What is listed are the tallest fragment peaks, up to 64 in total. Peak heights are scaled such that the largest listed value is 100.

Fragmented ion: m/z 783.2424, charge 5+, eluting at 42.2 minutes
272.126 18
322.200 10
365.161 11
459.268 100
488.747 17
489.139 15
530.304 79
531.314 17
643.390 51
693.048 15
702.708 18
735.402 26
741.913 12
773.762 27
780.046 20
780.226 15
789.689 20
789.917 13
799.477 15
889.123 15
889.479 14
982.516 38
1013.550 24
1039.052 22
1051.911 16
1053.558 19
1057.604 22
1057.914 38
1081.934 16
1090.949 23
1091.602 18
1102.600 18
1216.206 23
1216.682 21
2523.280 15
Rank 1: VPLVGHTIPHEVLGHFGAGWVLLKPATQGTGVIAGGAVR
P(correct): 0.60
Observed mass: 3911.176 Da
Ion assignments: {"y7++": 322.200, "y5": 459.268, "y6": 530.304, "y7": 643.390, "b21+++": 735.402, "y16++": 741.913, "y9": 799.477, "b21++": 1102.600}

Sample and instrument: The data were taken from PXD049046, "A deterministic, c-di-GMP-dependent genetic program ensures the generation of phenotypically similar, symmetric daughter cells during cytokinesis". The sample analysed here came from Myxococcus xanthus. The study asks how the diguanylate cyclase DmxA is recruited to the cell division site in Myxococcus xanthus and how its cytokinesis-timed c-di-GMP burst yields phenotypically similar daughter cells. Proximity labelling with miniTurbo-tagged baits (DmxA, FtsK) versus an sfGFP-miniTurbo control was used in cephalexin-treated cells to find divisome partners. Cells with biotin 100 µM and cephalexin 35 µg/ml for 4 h; RIPA lysis, streptavidin bead enrichment, on-bead trypsin digest, C18 desalting; nanoLC C18 40 min gradient, Orbitrap Exploris 480, data-dependent acquisition. Conditions of this sample: material: cells; treatment: biotin 100 µM and cephalexin 35 µg/ml; time: 4 h; medium: 1% CTT liquid medium; extract: streptavidin enrichment of biotinylated proteins, on-bead tryptic digest. Digestion was done with trypsin. Data were collected with HCD fragmentation on Orbitrap Exploris 480.